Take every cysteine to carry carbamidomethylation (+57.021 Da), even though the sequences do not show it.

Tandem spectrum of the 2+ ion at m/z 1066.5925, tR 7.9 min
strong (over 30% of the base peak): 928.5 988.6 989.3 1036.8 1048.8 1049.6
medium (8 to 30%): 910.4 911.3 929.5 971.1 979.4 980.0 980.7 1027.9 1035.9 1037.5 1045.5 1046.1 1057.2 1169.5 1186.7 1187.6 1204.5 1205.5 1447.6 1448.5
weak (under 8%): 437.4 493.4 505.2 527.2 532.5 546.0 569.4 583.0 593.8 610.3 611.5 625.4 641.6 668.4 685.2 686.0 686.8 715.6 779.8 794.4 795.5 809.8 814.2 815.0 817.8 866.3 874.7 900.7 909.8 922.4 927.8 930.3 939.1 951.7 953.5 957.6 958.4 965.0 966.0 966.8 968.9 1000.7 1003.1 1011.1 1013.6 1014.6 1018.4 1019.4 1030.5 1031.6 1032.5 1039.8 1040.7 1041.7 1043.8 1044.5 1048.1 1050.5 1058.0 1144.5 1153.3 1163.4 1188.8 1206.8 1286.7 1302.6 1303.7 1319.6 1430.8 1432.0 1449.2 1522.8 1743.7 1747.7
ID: KGTVVAEKDRPHEGTRPVR
Probability: 99%
Close rivals: none
Mods: none; Calculated monoisotopic mass: 2131.1610 Da; Share of listed intensity explained: 41%; Backbone bonds with an ion: 5 of 18; Species: Homo sapiens; Observed mass: 2131.170 Da; Order not fixed by the main ion series: K1-K8, P11-T15, R16-V18
Matched peaks: y4 at 527.2 | b8-H2O at 795.5 | b9-H2O at 910.4 | b9-NH3 at 911.3 | b9 at 928.5 | b9 13C at 929.5 | b18 2+ at 979.4 | y9-H2O at 1030.5 | y9 at 1048.8 | y9 13C at 1049.6 | precursor-H2O 2+ at 1057.2 | y10-H2O at 1186.7 | y10-H2O 13C at 1187.6 | y10 at 1204.5 | y10 13C at 1205.5 | y11-NH3 at 1302.6 | y11-NH3 13C at 1303.7 | y11 at 1319.6 | y12 or b13 at 1447.6

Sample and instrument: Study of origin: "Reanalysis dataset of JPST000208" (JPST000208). The sample derives from Homo sapiens. Conditions of this sample: material: cultured cells; health: colorectal cancer; mixed cell lines: SW480 (non-metastatic) and SW620 (metastatic). Proteolysis: trypsin. Acquisition was done on LTQ Orbitrap Velos. MS2 resolution: low (0.5 m/z tolerance).